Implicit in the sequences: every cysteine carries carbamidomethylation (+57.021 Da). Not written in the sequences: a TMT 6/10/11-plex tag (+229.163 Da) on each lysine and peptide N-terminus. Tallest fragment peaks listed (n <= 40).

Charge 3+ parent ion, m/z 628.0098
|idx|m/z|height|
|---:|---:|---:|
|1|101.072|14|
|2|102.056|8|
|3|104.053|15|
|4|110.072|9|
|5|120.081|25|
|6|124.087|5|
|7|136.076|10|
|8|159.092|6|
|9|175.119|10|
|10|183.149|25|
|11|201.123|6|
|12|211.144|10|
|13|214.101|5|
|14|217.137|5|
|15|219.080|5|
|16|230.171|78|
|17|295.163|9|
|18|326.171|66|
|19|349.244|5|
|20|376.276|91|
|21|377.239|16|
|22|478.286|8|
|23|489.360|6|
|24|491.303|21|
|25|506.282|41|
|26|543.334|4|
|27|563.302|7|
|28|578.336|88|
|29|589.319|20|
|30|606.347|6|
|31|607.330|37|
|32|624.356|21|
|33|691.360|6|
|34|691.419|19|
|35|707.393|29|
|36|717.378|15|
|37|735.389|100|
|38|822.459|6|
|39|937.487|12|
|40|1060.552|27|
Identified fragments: Imm-Q = 101.072, Imm-E = 102.056, Imm-M = 104.053, Imm-F = 120.081, int PL-CO = 183.149, int IS = 201.123, int PL = 211.144, cleaved tag = 230.171, int PLD = 326.171, a1 = 349.244, y1 = 376.276, b1 = 377.239, a2 = 478.286, y2 = 491.303, b2 = 506.282, y3 = 578.336, b3-H2O = 589.319, b3 = 607.330, y4 = 691.419, a4 = 707.393, b4-H2O = 717.378, b4 = 735.389, y5 = 822.459, y6 = 937.487, b7 = 1060.552
Proposed sequence: FETQPLDMISDK (99%)
Modified residues: only the fixed ones | Molecular formula: C78[13C]8H138N16[15N]2O26S | Theoretical neutral mass: 1880.9959 Da | Matched intensity: 87% | Bonds covered: 10 of 11 | Source protein: Xin actin-binding repeat-containing protein 2 (Xirp2, Q4U4S6) | Protein positions: 1163-1174 | Neutral mass: 1881.008 Da

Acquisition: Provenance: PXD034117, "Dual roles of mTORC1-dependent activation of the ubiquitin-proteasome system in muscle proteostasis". The sample was obtained from Mus musculus. Protease: trypsin. Instrument for these spectra: Q Exactive HF.